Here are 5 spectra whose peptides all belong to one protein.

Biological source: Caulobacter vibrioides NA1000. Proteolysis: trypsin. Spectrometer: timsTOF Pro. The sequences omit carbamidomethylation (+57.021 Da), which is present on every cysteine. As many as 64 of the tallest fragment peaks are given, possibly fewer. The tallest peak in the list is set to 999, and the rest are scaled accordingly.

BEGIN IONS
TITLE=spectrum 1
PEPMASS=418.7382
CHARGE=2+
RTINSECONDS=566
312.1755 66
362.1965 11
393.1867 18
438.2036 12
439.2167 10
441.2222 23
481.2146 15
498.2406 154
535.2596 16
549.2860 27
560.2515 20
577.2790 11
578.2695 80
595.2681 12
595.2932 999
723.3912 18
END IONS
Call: IKPGEHR - near certain, 99%
Ions assigned: 595.2932 [y5] | 498.2406 [y4] | 578.2695 [y5-NH3] | 312.1755 [y2] | 441.2222 [y3] | 723.3912 [y6] | 481.2146 [y4-NH3] | 362.1965 [y6++] | 577.2790 [y5-H2O]

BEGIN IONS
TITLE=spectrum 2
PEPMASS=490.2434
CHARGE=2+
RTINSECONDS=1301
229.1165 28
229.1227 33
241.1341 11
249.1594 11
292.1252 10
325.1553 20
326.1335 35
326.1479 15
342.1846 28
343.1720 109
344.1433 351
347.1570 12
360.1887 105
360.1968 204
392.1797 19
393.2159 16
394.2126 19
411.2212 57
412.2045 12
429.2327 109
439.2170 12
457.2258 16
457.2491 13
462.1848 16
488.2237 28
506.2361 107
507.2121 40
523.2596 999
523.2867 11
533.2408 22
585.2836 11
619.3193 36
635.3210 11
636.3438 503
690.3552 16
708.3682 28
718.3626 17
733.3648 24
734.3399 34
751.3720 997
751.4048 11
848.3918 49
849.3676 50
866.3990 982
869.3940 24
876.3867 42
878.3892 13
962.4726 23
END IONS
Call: LDDLYQGR - near certain, 99%
Ions assigned: 523.2596 [y4] | 751.3720 [y6] | 866.3990 [y7] | 636.3438 [y5] | 344.1433 [b3] | 360.1968 [y3] | 343.1720 [y3-NH3] | 429.2327 [a4] | 506.2361 [y4-NH3] | 849.3676 [y7-NH3] | 848.3918 [y7-H2O] | 619.3193 [y5-NH3] | 326.1335 [b3-H2O] | 734.3399 [y6-NH3] | 229.1165 [b2] | 342.1846 [y3-H2O] | 733.3648 [y6-H2O] | 392.1797 [internal DLY] | 457.2258 [b4] | 439.2170 [b4-H2O] | 292.1252 [internal YQ]

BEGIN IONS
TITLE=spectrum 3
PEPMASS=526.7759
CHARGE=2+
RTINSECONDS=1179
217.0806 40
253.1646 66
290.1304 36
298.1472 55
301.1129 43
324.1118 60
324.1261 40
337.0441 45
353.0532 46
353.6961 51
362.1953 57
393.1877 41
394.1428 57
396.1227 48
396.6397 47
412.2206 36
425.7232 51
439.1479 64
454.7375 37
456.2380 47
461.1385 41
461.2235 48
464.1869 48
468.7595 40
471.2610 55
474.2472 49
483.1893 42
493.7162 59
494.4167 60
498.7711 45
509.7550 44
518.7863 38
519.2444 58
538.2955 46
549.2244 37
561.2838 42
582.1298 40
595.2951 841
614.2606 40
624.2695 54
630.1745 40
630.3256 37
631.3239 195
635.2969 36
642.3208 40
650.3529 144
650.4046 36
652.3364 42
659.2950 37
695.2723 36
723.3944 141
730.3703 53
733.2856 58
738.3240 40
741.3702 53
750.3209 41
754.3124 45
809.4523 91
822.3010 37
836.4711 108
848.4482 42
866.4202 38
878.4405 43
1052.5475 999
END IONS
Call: SEIKPGEHR - very likely, 95%
Ions assigned: 1052.5475 [prec] | 595.2951 [y5] | 723.3944 [y6] | 836.4711 [y7] | 362.1953 [y6++] | 298.1472 [y5++] | 741.3702 [b7] | 474.2472 [y8-H2O++] | 538.2955 [b5-NH3] | 878.4405 [b8] | 217.0806 [b2] | 324.1261 [internal GEH] | 412.2206 [internal KPGE]

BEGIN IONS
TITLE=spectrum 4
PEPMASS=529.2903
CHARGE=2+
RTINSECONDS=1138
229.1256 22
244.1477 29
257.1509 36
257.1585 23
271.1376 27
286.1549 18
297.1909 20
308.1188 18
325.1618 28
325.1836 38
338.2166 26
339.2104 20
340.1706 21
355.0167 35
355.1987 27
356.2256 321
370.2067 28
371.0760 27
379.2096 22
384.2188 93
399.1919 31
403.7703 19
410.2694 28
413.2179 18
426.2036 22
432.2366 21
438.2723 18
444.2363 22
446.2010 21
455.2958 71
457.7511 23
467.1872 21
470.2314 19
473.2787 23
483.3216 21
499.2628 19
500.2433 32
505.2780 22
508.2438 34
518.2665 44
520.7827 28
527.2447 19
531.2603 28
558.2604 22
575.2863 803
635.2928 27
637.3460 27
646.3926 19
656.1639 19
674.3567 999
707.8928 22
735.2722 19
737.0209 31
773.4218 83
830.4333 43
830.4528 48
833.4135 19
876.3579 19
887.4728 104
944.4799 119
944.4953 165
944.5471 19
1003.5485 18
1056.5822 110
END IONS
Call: LGGGVVGSNAAR - near certain, 99%
Ions assigned: 674.3567 [y7] | 575.2863 [y6] | 356.2256 [a5] | 944.4953 [y11] | 887.4728 [y10] | 384.2188 [b5] | 773.4218 [y8] | 830.4528 [y9] | 518.2665 [y5] | 520.7827 [prec-NH3++] | 271.1376 [internal GGGV] | 558.2604 [y6-NH3] | 229.1256 [y2-NH3] | 444.2363 [y10++]

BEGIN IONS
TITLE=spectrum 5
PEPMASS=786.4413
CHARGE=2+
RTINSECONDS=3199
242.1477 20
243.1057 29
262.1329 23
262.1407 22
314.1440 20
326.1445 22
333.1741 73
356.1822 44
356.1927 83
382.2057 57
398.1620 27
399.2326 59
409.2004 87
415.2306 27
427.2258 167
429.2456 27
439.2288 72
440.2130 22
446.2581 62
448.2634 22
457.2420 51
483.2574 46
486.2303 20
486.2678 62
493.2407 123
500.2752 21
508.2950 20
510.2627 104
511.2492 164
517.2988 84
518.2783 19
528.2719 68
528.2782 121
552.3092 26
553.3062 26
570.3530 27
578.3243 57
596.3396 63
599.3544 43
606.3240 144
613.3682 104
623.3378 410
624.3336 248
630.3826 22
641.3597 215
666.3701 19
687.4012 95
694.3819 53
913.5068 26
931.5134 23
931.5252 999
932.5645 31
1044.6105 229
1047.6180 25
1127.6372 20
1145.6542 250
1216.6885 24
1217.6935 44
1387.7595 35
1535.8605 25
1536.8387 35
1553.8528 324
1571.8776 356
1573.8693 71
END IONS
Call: ALGNATLPFGLALADK - near certain, 99%
Ions assigned: 931.5252 [y9] | 1571.8776 [prec] | 1145.6542 [y11] | 624.3336 [b7-NH3] | 1044.6105 [y10] | 641.3597 [b7] | 427.2258 [b5] | 511.2492 [b6-NH3] | 528.2782 [b6] | 510.2627 [b6-H2O] | 613.3682 [a7] | 687.4012 [y7] | 517.2988 [y5] | 356.1927 [b4] | 333.1741 [y3] | 446.2581 [y4] | 486.2678 [internal PFGLA] | 399.2326 [a5] | 694.3819 [y14++] | 599.3544 [internal PFGLAL] | 1387.7595 [y14] | 415.2306 [internal LPFG] | 913.5068 [y9-H2O] | 1216.6885 [y12] | 630.3826 [y6] | 262.1407 [y2] | 500.2752 [y5-NH3] | 1127.6372 [y11-H2O] | 242.1477 [b3]

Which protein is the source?
Alanine dehydrogenase (CCNA_03689, A0A0H3CC84).

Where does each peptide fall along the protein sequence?
SEIKPGEHR (7-15), IKPGEHR (9-15), LGGGVVGSNAAR (174-185), LDDLYQGR (207-214), ALGNATLPFGLALADK (312-327).

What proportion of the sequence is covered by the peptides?
Of the 370 residues in the protein, the peptides cover 45, or 12%.